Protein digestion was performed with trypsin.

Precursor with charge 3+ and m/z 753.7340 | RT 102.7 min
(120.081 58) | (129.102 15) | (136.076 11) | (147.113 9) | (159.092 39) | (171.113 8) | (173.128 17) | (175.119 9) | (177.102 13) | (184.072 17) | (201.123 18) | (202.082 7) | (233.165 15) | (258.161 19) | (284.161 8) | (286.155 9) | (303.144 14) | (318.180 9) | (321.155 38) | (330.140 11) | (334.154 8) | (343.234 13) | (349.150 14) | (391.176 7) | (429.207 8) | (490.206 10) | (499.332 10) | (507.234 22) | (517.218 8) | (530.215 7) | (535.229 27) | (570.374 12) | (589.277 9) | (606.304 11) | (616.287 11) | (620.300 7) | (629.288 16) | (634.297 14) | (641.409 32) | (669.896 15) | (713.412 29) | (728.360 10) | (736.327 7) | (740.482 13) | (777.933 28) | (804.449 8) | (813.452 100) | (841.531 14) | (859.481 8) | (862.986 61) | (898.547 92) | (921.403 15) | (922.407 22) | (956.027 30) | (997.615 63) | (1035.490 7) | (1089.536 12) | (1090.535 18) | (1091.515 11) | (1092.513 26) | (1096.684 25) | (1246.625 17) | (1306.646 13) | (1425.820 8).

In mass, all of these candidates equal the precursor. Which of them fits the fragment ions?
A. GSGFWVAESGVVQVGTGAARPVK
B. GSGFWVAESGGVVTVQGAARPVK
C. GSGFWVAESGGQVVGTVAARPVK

Best fit: C
Matched b and y ion counts: 17 for A, 17 for B and 22 for C.

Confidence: confident
Peak identities: 120.08 (imm. F) | 129.10 (y1-H2O) | 147.11 (y1) | 159.09 (imm. W) | 171.11 (VA internal) | 173.13 (TV-CO internal) | 184.07 (b3-H2O) | 201.12 (TV internal) | 202.08 (b3) | 258.16 (WV-CO internal) | 286.16 (WV internal) | 321.16 (a4) | 330.14 (SGGQ internal) | 334.15 (FW internal) | 343.23 (y3) | 349.15 (b4) | 391.18 (GFW internal) | 499.33 (y4) | 507.23 (a5) | 517.22 (b5-H2O) | 535.23 (b5) | 570.37 (y5) | 606.30 (a6) | 616.29 (b6-H2O) | 634.30 (b6) | 641.41 (y6) | 669.90 (y14 2+) | 713.41 (y15 2+) | 740.48 (y7) | 777.93 (y16 2+) | 804.45 (y17-H2O 2+) | 813.45 (y17 2+) | 841.53 (y8) | 862.99 (y18 2+) | 898.55 (y9) | 921.40 (b9) | 956.03 (y19 2+) | 997.62 (y10) | 1096.68 (y11) | 1425.82 (y15)